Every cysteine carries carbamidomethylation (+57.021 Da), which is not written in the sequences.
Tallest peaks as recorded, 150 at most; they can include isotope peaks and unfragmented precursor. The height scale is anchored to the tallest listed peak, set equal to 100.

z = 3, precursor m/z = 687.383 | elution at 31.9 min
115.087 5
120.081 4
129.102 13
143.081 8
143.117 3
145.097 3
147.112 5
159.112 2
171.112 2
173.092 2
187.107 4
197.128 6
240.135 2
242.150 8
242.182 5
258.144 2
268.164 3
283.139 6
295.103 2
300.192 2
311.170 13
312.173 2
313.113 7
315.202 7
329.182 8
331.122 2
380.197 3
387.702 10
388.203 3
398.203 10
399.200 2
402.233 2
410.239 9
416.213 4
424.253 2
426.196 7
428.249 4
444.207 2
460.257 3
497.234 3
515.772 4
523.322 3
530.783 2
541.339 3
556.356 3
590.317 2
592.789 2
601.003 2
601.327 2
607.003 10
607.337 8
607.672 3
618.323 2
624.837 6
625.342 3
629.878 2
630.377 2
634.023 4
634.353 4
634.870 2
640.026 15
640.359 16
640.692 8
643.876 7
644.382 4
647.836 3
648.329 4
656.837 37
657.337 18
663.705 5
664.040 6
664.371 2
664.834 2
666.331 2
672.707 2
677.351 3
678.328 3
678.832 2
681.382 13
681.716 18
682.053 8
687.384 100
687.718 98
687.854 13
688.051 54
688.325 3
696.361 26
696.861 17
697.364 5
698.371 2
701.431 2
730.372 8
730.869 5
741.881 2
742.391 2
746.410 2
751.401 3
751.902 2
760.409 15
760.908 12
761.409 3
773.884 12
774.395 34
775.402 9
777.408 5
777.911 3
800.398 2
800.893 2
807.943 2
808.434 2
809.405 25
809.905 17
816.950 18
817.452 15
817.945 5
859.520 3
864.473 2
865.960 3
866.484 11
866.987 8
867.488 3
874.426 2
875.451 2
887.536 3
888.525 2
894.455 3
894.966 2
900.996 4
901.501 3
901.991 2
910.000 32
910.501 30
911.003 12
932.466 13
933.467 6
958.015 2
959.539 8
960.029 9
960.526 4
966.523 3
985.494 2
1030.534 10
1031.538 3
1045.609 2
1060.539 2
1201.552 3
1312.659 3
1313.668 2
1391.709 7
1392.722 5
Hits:
* AAVSVLKPFSKGTPSTSSPAK (0.99)
PTMs: none
Chemical formula: C92H154N24O29
Calculated monoisotopic mass: 2059.1314 Da
Intensity explained: 71%
Measured neutral mass: 2059.127 Da
Residues whose order the peaks leave open: F9-S10, T16-S17, P19-A20
Peak assignments: 147.112 [y1], 315.202 [y3], 402.233 [y4], 590.317 [y6], 677.351 [y7], 774.395 [y8], 387.702 [y8++], 875.451 [y9], 932.466 [y10], 530.783 [y11++], 647.836 [y13++], 1391.709 [y14], 696.361 [y14++], 760.409 [y15++], 816.950 [y16++], 866.484 [y17++], 910.000 [y18++], 607.003 [y18+++], 959.539 [y19++], 640.026 [y19+++], 663.705 [y20+++], 143.081 [b2], 242.150 [b3], 329.182 [b4], 428.249 [b5], 541.339 [b6], 643.876 [b13++], 129.102 [y1-H2O], 751.401 [y15-H2O++], 807.943 [y16-H2O++], 808.434 [y16-NH3++], 900.996 [y18-H2O++], 311.170 [b4-H2O], 410.239 [b5-H2O], 523.322 [b6-H2O], 634.870 [b13-H2O++], 864.473 [b18-H2O++], 115.087 [a2], 681.382 [precursor-H2O+++], 687.384 [precursor+++], 143.117 [AV-CO internal], 159.112 [VS-CO internal], 171.112 [AV internal], 187.107 [VS internal], 240.135 [AVS-H2O internal], 258.144 [AVS internal], 300.192 [SVL internal], 460.257 [KPFS internal], 618.323 [PFSKGT internal], 120.081 [imm F], 312.173 [b4-H2O isotope], 388.203 [y8++ isotope], 607.337 [y18+++ isotope], 607.672 [y18+++ 2nd isotope], 640.359 [y19+++ isotope], 640.692 [y19+++ 2nd isotope], 644.382 [b13++ isotope], 664.040 [y20+++ isotope], 664.371 [y20+++ 2nd isotope], 681.716 [precursor-H2O+++ isotope], 682.053 [precursor-H2O+++ 2nd isotope], 687.718 [precursor+++ isotope], 688.051 [precursor+++ 2nd isotope], 696.861 [y14++ isotope], 697.364 [y14++ 2nd isotope], 751.902 [y15-H2O++ isotope], 760.908 [y15++ isotope], 761.409 [y15++ 2nd isotope], 775.402 [y8 isotope], 817.452 [y16++ isotope], 866.987 [y17++ isotope], 867.488 [y17++ 2nd isotope], 901.501 [y18-H2O++ isotope], 910.501 [y18++ isotope], 911.003 [y18++ 2nd isotope], 933.467 [y10 isotope], 1392.722 [y14 isotope]

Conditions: The sample: run type: standard. The experiment used HCD for fragmentation. Source: synthetic peptides.